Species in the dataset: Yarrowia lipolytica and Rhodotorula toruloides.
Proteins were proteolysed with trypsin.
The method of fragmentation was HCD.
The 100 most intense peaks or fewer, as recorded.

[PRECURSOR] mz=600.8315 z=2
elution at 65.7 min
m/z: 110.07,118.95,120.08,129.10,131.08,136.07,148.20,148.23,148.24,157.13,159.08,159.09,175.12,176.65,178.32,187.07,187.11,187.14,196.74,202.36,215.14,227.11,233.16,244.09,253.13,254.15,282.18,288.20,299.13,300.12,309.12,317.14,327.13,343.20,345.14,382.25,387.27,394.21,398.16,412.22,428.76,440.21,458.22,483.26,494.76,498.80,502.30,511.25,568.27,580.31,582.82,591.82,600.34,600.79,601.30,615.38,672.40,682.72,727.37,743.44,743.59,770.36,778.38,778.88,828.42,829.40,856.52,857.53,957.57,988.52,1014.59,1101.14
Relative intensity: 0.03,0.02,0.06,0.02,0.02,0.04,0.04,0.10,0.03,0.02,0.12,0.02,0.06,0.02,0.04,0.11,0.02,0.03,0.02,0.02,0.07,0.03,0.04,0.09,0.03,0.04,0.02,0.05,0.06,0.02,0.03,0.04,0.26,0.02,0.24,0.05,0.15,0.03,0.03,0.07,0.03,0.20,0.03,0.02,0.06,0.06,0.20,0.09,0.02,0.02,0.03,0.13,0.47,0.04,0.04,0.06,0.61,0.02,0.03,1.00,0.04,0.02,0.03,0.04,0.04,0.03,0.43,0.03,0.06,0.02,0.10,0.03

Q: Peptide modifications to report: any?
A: No reportable modification.

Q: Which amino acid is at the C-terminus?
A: R, arginine.

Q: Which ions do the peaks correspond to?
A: y1+ at 175.12; y2+ at 288.20; y3+ at 387.27; y4+ at 502.30; y5+ at 615.38; y6+ at 672.40; y7+ at 743.44; y8+ at 856.52; y8++ at 428.76; y9+ at 957.57; y10+ at 1014.59; b2+ at 187.07; b3+ at 244.09; b4+ at 345.14; b5+ at 458.22; y10-H2O++ at 498.80; b4-H2O+ at 327.13; b5-H2O+ at 440.21; b6-H2O+ at 511.25; b7-H2O+ at 568.27; a2+ at 159.08; a4+ at 317.14; p-H2O++ at 591.82; internal TI-CO at 187.14; internal TI at 215.14; y8+ isotope at 857.53

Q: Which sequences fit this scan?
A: DAGTIAGLDVLR
Chance of being right: 99%